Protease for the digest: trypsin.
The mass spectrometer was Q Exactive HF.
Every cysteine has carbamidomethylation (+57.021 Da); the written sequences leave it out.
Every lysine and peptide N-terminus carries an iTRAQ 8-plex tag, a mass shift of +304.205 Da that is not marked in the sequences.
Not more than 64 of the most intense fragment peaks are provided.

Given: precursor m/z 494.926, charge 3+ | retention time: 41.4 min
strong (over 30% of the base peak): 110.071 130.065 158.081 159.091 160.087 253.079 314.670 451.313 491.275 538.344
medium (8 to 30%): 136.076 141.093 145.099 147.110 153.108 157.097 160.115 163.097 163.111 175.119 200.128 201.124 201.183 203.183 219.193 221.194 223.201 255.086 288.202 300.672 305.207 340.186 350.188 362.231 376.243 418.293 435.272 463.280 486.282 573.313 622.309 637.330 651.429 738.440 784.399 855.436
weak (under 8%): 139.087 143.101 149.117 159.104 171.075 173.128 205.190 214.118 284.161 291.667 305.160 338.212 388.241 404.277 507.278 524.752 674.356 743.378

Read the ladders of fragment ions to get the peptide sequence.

In neutral form, the 3+ precursor at m/z 494.926 has a mass of 1481.756 Da.

y series | from C-terminus | start H2O + H+ (19.018):
y1 175.119: +156.101 = R
y3 435.272: +260.153 = a gap (could be F + L/I, in either order)
y5 637.330: +202.058 = a gap (could be A + M, or D + S, in either order)
y6 784.399: +147.069 = F
y7 855.436: +71.037 = A
End of the y ladder to MH+: 627.33 = a gap (could be H + W, after taking off the terminal +304.21, in either order)

From the N-terminus, the b series, with one proton (1.007) as its origin:
b1 362.231: +361.224 = G with the terminal +304.21
b2 491.275: +129.044 = E

The complement of y 855.436 lies 137.06 from b 491.275: H

Partial sequence: GEHAF[202.058 Da][260.153 Da]R.

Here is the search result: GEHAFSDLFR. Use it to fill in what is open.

202.058 = SD (calculated 202.059)
260.153 = LF (calculated 260.152)
The whole peptide comes to 1481.757 Da, against 1481.756 measured.

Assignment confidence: 0.99
Peak assignments: 110.071: imm. H, 314.670: b3++, 491.275: b2+, 784.399: y6+, 435.272: y3+, 855.436: y7+, 175.119: y1+, 362.231: b1+, 637.330: y5+, 463.280: a2+, 350.188: b4++, 524.752: b7++, 305.160: y2-NH3+